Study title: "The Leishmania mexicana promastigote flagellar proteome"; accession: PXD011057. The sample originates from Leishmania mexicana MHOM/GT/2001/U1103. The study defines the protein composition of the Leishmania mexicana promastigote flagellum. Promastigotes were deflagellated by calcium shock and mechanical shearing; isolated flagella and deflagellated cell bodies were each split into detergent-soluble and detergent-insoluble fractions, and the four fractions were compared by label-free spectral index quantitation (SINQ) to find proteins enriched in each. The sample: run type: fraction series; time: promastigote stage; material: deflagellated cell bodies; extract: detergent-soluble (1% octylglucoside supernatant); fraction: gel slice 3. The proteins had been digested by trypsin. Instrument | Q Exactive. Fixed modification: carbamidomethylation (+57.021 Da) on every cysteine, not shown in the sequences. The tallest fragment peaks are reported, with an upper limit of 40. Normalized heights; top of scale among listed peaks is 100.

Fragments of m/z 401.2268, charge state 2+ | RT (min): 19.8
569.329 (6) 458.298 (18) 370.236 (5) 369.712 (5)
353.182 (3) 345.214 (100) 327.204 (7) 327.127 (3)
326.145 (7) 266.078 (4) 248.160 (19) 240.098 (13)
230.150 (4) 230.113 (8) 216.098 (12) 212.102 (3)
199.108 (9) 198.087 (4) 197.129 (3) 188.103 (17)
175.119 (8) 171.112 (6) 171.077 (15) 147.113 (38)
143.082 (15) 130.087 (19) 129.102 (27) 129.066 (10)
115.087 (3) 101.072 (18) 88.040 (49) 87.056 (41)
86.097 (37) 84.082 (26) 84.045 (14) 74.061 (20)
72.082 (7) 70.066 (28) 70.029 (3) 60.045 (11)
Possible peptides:
#1 NTQIPTK (confidence 99%)
Theoretical neutral mass: 800.4392 Da; Backbone bonds with an ion: 5 of 6; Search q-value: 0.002; Stretches of unproven order: N1-T2
Fragment annotation:
569.329 (6)[y5-NH3] 458.298 (18)[y4] 370.236 (5)[unassigned] 369.712 (5)[unassigned]
353.182 (3)[unassigned] 345.214 (100)[y3] 327.204 (7)[y3-H2O] 327.127 (3)[b3-NH3]
326.145 (7)[b3-H2O] 266.078 (4)[unassigned] 248.160 (19)[y2] 240.098 (13)[unassigned]
230.150 (4)[y2-H2O] 230.113 (8)[int. TQ] 216.098 (12)[b2] 212.102 (3)[int. TQ-H2O]
199.108 (9)[int. PT] 198.087 (4)[b2-H2O] 197.129 (3)[unassigned] 188.103 (17)[a2]
175.119 (8)[unassigned] 171.112 (6)[int. PT-CO] 171.077 (15)[unassigned] 147.113 (38)[y1]
143.082 (15)[unassigned] 130.087 (19)[y1-NH3] 129.102 (27)[y1-H2O] 129.066 (10)[unassigned]
115.087 (3)[unassigned] 101.072 (18)[imm. Q] 88.040 (49)[unassigned] 87.056 (41)[a1]
86.097 (37)[imm. L/I] 84.082 (26)[imm. K-NH3] 84.045 (14)[imm. Q-NH3] 74.061 (20)[imm. T]
72.082 (7)[unassigned] 70.066 (28)[imm. P] 70.029 (3)[unassigned] 60.045 (11)[unassigned]